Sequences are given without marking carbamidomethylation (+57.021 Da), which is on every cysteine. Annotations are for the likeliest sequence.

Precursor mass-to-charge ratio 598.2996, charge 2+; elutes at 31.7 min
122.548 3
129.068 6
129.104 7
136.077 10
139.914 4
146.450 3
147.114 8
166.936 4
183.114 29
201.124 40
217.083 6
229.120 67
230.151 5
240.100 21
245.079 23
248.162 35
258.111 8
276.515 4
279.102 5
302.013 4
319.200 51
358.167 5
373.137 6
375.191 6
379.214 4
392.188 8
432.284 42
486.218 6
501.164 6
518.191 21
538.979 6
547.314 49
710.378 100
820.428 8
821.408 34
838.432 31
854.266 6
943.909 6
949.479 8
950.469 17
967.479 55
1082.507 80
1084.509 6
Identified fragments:
710.378  y6
1082.507  y9
229.120  b2
967.479  y8
319.200  y3
547.314  y5
432.284  y4
201.124  a2
248.162  y2
821.408  y7-NH3
838.432  y7
245.079  internal DE
240.100  internal EQ-H2O
136.077  imm(Y)
820.428  y7-H2O
949.479  y8-H2O
147.114  y1
258.111  internal EQ
129.104  y1-H2O
217.083  internal DE-CO
486.218  b4
373.137  internal DEQ
230.151  y2-H2O
279.102  internal YD
358.167  b3
Suggested sequence: LDEQYDLATK - 99%
Modified residues: none
Elemental formula: C52H82N12O20
Monoisotopic mass: 1194.5768 Da
Precursor mass error: +6.5 ppm
Order not shown by the fragments: none

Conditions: Organism: Homo sapiens. Fragmentation: HCD.